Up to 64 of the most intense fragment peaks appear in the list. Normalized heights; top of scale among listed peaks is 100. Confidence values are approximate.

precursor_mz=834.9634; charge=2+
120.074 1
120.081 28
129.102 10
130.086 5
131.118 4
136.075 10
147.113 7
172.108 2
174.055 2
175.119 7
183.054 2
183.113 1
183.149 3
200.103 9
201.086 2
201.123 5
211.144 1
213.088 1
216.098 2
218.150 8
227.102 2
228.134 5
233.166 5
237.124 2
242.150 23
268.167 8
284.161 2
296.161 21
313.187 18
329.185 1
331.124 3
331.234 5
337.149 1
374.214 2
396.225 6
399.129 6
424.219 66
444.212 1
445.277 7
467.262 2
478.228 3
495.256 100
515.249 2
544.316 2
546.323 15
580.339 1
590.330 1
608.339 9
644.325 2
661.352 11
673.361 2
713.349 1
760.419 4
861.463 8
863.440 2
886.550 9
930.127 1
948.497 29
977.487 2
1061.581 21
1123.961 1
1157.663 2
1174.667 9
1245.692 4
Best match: (-17.03)-QALQALLSTVDTNLAK 99%
Molecular formula: C73H125N19O25
Monoisotopic mass: 1667.9094 Da
Error: +1.7 ppm
Matched intensity: 79%
Backbone bonds with an ion: 13 of 15
Peak assignments:
129.10 y1-H2O
130.09 y1-NH3
147.11 y1
172.11 int(QA-CO)
200.10 int(QA)
201.12 y2-NH3
216.10 int(TN)
218.15 y2
228.13 int(NL)
242.15 int(LQ)
268.17 a3
296.16 b3
313.19 int(ALQ)
331.12 int(DTN)
331.23 y3
396.23 a4
424.22 b4
445.28 y4
467.26 a5
478.23 b5-NH3
495.26 b5
546.32 y5
590.33 b6-H2O
608.34 b6
644.33 y6-NH3
661.35 y6
760.42 y7
861.46 y8
948.50 y9
1061.58 y10
1174.67 y11
1245.69 y12

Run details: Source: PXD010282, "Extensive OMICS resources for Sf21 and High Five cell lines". Organisms in this study: Spodoptera frugiperda and Trichoplusia ni. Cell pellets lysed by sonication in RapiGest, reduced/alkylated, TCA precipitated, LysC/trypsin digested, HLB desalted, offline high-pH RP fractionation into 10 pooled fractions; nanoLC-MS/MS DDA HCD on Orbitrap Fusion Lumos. Sample conditions: strain: Sf21; material: cells; extract: tryptic peptides, high pH reversed-phase prefractionated; method: MaxQuant Andromeda peak list, HCD FTMS. Cleaved with trypsin. Processing: isotope clusters collapsed and converted to charge 1; other peaks left as measured.